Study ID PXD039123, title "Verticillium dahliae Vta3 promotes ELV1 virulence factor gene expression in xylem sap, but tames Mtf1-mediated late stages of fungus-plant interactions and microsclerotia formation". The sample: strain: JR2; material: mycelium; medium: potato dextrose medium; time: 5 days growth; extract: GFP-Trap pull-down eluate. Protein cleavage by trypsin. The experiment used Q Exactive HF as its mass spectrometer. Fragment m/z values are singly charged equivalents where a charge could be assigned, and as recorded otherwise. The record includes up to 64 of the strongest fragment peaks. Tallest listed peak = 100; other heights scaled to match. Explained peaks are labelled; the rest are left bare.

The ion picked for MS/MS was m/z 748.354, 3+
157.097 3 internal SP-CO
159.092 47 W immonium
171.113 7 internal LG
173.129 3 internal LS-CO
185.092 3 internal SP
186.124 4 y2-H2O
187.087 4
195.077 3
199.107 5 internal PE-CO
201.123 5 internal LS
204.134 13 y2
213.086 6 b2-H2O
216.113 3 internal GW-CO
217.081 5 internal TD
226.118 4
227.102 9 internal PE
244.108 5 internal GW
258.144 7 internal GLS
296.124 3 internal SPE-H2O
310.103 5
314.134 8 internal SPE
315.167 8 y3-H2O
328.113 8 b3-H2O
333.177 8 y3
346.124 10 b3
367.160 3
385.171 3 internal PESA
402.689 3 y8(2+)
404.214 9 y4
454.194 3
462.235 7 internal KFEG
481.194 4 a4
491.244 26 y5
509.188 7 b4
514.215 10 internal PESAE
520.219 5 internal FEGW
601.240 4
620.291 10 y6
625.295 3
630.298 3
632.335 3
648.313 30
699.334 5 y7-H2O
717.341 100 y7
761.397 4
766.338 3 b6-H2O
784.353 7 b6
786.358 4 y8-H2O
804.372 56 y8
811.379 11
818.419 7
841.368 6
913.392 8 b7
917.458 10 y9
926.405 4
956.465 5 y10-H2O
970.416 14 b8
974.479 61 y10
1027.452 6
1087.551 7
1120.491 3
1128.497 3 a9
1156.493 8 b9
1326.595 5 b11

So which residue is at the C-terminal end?
Lysine, i.e. K.

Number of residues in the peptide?
Its length is 20 residues.

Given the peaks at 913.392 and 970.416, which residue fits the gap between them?
Delta = 57.024; match: glycine (G) (residue mass 57.021).

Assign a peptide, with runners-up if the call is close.
  [Acetyl]-STDYKFEGWLGLSPESAEGK (prob. 0.99)